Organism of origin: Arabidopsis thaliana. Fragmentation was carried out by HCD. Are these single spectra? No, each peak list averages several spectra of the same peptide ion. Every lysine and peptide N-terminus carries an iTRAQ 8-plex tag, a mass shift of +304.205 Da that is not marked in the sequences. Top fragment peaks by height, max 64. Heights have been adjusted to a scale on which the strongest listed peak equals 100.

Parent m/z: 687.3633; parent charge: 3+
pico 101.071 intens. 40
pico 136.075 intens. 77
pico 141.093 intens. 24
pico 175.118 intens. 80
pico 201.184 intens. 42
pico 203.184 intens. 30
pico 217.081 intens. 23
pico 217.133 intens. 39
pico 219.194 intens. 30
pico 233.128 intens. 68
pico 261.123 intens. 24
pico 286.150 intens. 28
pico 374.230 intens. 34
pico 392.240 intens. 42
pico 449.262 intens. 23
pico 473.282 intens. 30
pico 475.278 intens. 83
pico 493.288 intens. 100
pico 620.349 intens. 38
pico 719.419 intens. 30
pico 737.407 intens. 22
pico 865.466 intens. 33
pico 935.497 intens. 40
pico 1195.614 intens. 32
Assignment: STPFQPYSEVFGLQR (tentative); or STPFQPYSEVFGIQR (tentative)
These differ only by I and L, which have the same mass.
Fragment matches for the leading candidate:
y1	175.118
y4	473.282
y5	620.349
y6	719.419
y8	935.497
y10	1195.614
b1	392.240
b2	493.288
b4	737.407
b5	865.466
y2-NH3	286.150
b2-H2O	475.278
int(SE)	217.081
int(PY-CO)	233.128
int(PY)	261.123
imm. Q	101.071
imm. Y	136.075